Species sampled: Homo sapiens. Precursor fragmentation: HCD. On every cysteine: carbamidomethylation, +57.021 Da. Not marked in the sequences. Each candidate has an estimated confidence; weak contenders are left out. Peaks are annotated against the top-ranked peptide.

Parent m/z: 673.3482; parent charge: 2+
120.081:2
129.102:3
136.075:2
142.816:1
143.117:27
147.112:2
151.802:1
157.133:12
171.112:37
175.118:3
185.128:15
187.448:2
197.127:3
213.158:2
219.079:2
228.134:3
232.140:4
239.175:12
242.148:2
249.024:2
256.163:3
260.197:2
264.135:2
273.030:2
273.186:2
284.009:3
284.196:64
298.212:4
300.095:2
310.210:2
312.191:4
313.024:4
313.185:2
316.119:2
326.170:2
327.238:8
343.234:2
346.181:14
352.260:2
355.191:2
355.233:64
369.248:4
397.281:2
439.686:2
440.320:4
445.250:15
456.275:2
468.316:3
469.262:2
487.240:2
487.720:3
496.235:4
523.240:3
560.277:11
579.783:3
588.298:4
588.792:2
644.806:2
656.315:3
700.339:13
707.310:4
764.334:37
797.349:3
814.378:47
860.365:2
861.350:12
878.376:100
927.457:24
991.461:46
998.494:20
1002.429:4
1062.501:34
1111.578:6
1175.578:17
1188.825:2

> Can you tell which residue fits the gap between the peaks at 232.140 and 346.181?
The distance between the peaks is 114.041, which fits the residue mass of asparagine (N), 114.043.

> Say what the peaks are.
a2	143.117
int LA-28	157.133
b2	171.112
y1	175.118
int LA	185.128
int VL	213.158
int IN	228.134
y2	232.140
b3	284.196
int LAI	298.212
a4	327.238
y3	346.181
b4	355.233
int VLAI	397.281
y8^2	439.686
a5	440.320
y4	445.250
b5	468.316
y9-17^2	487.720
y9^2	496.235
y10-17^2	523.240
y5	560.277
y11-17^2	579.783
y11^2	588.298
y7-64	700.339
y6	707.310
y7	764.334
y8-64	814.378
y8-18	860.365
y8-17	861.350
y8	878.376
y9-64	927.457
y9	991.461
y10-64	998.494
y10	1062.501
y11-64	1111.578
y11	1175.578

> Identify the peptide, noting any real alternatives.
AVLAINGM[Oxidation]DVNGR
Probability correct: 0.99

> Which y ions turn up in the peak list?
y1, y2, y3, y4, y5, y6, y7, y8, y9, y10 and y11.

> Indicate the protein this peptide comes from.
Trafficking protein particle complex subunit 4 (TRAPPC4, Q9Y296), residues 62 to 74.